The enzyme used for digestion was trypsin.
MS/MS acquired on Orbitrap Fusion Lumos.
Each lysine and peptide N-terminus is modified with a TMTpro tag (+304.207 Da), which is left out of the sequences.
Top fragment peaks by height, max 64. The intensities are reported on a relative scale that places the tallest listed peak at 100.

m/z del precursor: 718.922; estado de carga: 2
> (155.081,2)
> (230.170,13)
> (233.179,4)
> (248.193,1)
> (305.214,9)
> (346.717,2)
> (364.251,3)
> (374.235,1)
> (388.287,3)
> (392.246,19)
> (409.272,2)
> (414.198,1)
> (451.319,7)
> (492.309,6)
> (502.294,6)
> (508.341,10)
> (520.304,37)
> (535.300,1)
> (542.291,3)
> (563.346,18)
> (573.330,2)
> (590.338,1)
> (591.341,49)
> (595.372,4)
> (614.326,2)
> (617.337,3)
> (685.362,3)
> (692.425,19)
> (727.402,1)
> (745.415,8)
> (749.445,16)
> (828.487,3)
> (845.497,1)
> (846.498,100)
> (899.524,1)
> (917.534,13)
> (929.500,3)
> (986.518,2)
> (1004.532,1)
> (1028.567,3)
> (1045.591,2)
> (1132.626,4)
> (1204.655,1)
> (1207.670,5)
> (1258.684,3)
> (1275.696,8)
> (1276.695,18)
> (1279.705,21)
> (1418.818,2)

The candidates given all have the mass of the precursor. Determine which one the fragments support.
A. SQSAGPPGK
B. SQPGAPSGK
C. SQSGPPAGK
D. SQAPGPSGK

D - SQAPGPSGK.

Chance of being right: 99%
Fragment ions:
| m/z | ion |
|---|---|
| 155.081 | PG internal |
| 305.214 | intact tag |
| 346.717 | y4^2 |
| 364.251 | a1 |
| 392.246 | b1 |
| 451.319 | y1 |
| 492.309 | a2 |
| 502.294 | b2-18 |
| 508.341 | y2 |
| 520.304 | b2 |
| 563.346 | a3 |
| 573.330 | b3-18 |
| 591.341 | b3 |
| 595.372 | y3 |
| 692.425 | y4 |
| 727.402 | b5-18 |
| 745.415 | b5 |
| 749.445 | y5 |
| 828.487 | y6-18 |
| 846.498 | y6 |
| 899.524 | y7-18 |
| 917.534 | y7 |
| 929.500 | b7 |
| 986.518 | b8 |
| 1028.567 | y8-17 |
| 1045.591 | y8 |